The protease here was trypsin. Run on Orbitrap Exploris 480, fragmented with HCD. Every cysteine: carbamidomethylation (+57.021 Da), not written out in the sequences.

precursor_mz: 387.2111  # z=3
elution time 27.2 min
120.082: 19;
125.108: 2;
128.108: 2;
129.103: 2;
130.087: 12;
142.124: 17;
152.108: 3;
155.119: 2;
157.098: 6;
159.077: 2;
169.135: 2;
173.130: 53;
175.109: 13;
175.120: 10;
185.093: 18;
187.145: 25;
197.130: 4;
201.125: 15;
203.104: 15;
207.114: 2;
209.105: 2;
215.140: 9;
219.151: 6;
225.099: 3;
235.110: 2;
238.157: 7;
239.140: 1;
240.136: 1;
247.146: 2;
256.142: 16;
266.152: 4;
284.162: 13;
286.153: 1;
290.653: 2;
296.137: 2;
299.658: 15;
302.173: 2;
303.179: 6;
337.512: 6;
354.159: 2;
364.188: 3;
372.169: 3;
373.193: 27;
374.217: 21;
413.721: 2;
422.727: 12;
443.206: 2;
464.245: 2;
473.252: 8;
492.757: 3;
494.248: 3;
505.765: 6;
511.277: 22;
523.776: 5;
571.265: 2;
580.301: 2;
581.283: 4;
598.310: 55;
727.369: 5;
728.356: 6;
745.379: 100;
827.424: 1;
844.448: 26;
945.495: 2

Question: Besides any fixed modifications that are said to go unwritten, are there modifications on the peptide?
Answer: No.

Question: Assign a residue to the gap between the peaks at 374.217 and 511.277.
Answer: Measured gap 137.060 versus residue mass 137.059: a match to histidine (H).

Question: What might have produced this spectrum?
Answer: ITTVFSHAQR
ID confidence: 99%

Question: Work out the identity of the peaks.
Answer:
745.379,y6
598.310,y5
173.130,internal TV-CO
373.193,y6 2+
844.448,y7
187.145,a2
511.277,y4
374.217,y3
120.082,imm. F
185.093,internal TT-H2O
256.142,y4 2+
201.125,internal TV
203.104,internal TT
299.658,y5 2+
284.162,internal TTV-H2O
175.109,internal TT-CO
422.727,y7 2+
175.120,y1
215.140,b2
473.252,y8 2+
303.179,y2
219.151,internal VF-CO
728.356,y6-NH3
523.776,y9 2+
727.369,y6-H2O
197.130,b2-H2O
581.283,y5-NH3
225.099,internal SH
364.188,y6-H2O 2+
372.169,internal FSH
494.248,y4-NH3
247.146,internal VF
290.653,y5-H2O 2+
207.114,internal FS-CO
945.495,y8
580.301,y5-H2O
302.173,internal TTV
443.206,internal FSHA
235.110,internal FS
464.245,y8-H2O 2+
413.721,y7-H2O 2+
296.137,internal SHA
354.159,internal FSH-H2O
209.105,internal HA
827.424,y7-NH3
286.153,y2-NH3

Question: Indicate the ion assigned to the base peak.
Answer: m/z 745.379 is due to y6, that is, the last 6 residues (FSHAQR), charge 1+.

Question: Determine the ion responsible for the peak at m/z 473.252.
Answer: The signal at m/z 473.252 is annotated y8 2+: the last 8 residues (TVFSHAQR), charge 2+.

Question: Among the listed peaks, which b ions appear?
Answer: b2.

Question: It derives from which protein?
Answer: 40S ribosomal protein S27 (LOC113499356, A0A7E5W4Q2), residues 43 to 52.